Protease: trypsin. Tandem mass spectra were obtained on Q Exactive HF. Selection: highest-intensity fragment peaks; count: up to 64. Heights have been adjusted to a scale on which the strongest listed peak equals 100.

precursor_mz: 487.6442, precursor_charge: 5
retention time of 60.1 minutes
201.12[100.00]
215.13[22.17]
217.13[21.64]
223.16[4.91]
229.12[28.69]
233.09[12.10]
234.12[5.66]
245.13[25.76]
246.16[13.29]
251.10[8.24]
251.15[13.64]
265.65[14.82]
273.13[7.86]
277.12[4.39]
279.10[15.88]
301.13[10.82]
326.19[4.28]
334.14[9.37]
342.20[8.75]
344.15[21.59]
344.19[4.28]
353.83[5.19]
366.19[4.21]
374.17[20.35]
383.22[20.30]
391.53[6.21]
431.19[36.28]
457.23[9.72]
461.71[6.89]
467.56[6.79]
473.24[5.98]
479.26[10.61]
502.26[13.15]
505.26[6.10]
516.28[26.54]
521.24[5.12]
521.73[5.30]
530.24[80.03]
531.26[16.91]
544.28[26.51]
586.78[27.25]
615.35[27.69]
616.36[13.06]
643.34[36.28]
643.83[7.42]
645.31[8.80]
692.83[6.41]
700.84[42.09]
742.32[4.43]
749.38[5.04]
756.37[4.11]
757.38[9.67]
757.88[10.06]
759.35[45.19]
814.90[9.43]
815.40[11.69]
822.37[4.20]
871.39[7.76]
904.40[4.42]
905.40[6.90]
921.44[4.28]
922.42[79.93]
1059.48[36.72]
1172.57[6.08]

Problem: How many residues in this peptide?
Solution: 20 amino acid residues.

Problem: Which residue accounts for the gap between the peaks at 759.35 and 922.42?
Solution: Measured gap 163.07 versus residue mass 163.06: a match to tyrosine (Y).

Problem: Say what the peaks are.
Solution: y2 = 246.16; y3 = 383.22; y4^2 = 265.65; y5 = 645.31; y6 = 759.35; y7 = 922.42; y7^2 = 461.71; y8 = 1059.48; y8^2 = 530.24; y8^3 = 353.83; y9 = 1172.57; y9^2 = 586.78; y9^3 = 391.53; y11^2 = 700.84; y11^3 = 467.56; y12^2 = 757.38; y12^3 = 505.26; y13^2 = 814.90; b4 = 473.24; b6 = 643.34; b8 = 921.44; y3-NH3 = 366.19; y6-NH3 = 742.32; y7-H2O = 904.40; y8-H2O^2 = 521.24; y8-NH3^2 = 521.73; b3-H2O = 326.19; a6 = 615.35; internal-DL-CO = 201.12; internal-PF-CO = 217.13; internal-IH-CO = 223.16; internal-DL = 229.12; internal-PF = 245.13; internal-YD-CO = 251.10; internal-IH = 251.15; internal-HY-CO = 273.13; internal-FE = 277.12; internal-YD = 279.10; internal-HY = 301.13; internal-FEG = 334.14; internal-LDI = 342.20; internal-DLD = 344.15; internal-PFE = 374.17; internal-PFEG = 431.19; internal-DLDI = 457.23; internal-DIIH = 479.26; internal-PFEGL = 544.28; y12^2 isotope = 757.88; y13^2 isotope = 815.40

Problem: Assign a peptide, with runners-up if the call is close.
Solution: VPFEGLYDLDIIHYNDFHAR - 99%